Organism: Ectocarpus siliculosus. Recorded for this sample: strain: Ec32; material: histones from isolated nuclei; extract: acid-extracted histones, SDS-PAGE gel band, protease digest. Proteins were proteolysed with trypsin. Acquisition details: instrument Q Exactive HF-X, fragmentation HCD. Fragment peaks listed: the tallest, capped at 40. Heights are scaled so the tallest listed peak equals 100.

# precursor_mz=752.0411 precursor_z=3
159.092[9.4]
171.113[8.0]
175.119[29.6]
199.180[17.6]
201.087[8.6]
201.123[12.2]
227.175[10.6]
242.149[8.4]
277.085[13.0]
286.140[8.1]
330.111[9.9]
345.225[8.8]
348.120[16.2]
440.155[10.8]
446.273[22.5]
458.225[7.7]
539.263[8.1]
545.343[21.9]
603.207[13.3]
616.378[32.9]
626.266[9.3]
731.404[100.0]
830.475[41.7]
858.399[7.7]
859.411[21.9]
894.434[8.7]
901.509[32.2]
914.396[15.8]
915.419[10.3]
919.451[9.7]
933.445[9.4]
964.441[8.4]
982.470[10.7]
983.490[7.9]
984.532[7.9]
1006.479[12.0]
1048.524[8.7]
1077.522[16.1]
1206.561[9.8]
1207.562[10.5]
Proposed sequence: ILGPESDFFAEM(ox)AVDAVTAVR
Certainty: 99%
Lower-ranked matches: nothing close
PTMs: oxidation on M12; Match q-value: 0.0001; Species: Ectocarpus siliculosus
Explained peaks: 731.404 y7, 830.475 y8, 616.378 y6, 901.509 y9, 175.119 y1, 446.273 y4, 859.411 b8, 545.343 y5, 199.180 a2, 348.120 int AEM(ox), 1077.522 b10, 277.085 int EM(ox), 201.123 int VT, 1006.479 b9, 227.175 b2, 1207.562 b11 13C, 330.111 int AEM(ox)-H2O, 1206.561 b11, 345.225 y3, 201.087 int AE, 286.140 int AVD, 171.113 int LG